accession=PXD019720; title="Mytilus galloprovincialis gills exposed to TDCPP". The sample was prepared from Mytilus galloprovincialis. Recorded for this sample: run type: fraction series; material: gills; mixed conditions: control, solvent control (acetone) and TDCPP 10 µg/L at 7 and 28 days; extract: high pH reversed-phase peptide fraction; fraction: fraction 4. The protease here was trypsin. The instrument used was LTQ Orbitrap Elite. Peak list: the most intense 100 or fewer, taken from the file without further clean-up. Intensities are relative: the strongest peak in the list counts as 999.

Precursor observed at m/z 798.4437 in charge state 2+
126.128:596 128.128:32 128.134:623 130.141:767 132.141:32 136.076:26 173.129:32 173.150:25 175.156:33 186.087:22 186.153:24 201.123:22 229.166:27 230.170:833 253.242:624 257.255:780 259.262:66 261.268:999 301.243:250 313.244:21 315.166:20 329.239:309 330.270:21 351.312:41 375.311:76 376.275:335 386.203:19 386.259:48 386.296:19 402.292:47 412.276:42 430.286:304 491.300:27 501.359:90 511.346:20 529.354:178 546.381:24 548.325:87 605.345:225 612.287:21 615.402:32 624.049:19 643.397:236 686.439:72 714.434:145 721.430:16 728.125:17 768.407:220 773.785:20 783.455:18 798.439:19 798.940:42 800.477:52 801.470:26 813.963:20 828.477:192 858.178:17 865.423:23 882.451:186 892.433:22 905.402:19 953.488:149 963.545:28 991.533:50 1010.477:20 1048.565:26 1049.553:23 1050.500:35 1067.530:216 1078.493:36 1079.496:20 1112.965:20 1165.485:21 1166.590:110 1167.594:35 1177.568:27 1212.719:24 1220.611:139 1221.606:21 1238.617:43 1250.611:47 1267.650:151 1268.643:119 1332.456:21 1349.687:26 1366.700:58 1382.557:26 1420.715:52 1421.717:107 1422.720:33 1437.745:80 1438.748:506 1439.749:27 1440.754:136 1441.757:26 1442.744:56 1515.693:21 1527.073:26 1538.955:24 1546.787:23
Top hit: [TMT6plex]-VTVNANYGGDK[TMT6plex] [99%]
PTMs: a TMT 6/10/11-plex tag on the N-terminus and a TMT 6/10/11-plex tag on K11
Calculated mass: 1594.8721 Da
Matched intensity: 61%
Bonds covered: 10 of 10
From protein: Transglutaminase-like domain-containing protein (MGAL_10B086807, A0A8B6H439)
Neutral mass: 1594.873 Da
Annotated peaks: tag reporter at 126.128, tag reporter at 128.128, tag reporter at 128.134, tag reporter at 130.141, imm(Y) at 136.076, internal TV-CO at 173.129, internal NA at 186.087, internal TV at 201.123, tag ion at 230.170, a1+ at 301.243, internal TVN at 315.166, b1+ at 329.239, y1+ at 376.275, internal TVNA at 386.203, a2+ at 402.292, b2-H2O+ at 412.276, b2+ at 430.286, y2+ at 491.300, a3+ at 501.359, b3-H2O+ at 511.346, b3+ at 529.354, y3+ at 548.325, y4+ at 605.345, a4+ at 615.402, b4+ at 643.397, a5+ at 686.439, b5+ at 714.434, y5+ at 768.407, p++ at 798.439, a6+ at 800.477, b6+ at 828.477, y6-NH3+ at 865.423, y6+ at 882.451, y7+ at 953.488, a7+ at 963.545, b7+ at 991.533, b8+ at 1048.565, y8-NH3+ at 1050.500, y8+ at 1067.530, y9+ at 1166.590, y9+ isotope at 1167.594, b10+ at 1220.611, b10+ isotope at 1221.606, y10-NH3+ at 1250.611, y10+ at 1267.650, y10+ isotope at 1268.643